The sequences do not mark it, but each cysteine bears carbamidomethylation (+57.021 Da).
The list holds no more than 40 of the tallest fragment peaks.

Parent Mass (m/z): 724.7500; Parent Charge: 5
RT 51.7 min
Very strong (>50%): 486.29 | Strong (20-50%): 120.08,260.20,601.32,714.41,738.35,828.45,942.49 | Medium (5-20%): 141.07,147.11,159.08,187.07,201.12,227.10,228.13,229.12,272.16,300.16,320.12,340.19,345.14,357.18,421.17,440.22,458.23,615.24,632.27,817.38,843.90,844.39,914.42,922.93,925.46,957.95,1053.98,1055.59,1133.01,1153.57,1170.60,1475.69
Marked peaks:
147.11 → y1
260.20 → y2
486.29 → y4
601.32 → y5
714.41 → y6
828.45 → y7
942.49 → y8
1170.60 → y10
187.07 → b2
300.16 → b3
357.18 → b4
458.23 → b5
817.38 → b23³⁺
925.46 → y8-NH3
1153.57 → y10-NH3
957.95 → b18-H2O²⁺
159.08 → a2
272.16 → a3
201.12 → internal-DI-CO
227.10 → internal-PE
228.13 → internal-LN
229.12 → internal-DI
320.12 → internal-GFD
340.19 → internal-PEL
421.17 → internal-N(+0.98)TGF
120.08 → immonium F
Sequence: ADIGTPSNFQHIGHVGWDPN(+0.98)TGFDLNNLDPELK, 40%; or ADIGTPSNFQHIGHVGWDPNTGFDLNNLDPELK picked at isotope +1, 30%; or ADIGTPSNFQ(+0.98)HIGHVGWDPNTGFDLNNLDPELK, 10%; or ADIGTPSN(+0.98)FQHIGHVGWDPNTGFDLNNLDPELK, 5%
Taxon: Homo sapiens
Neutral mass: 3618.714 Da

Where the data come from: Sample source (organism): Homo sapiens. For digestion, trypsin was used. Peptide fragmentation: HCD.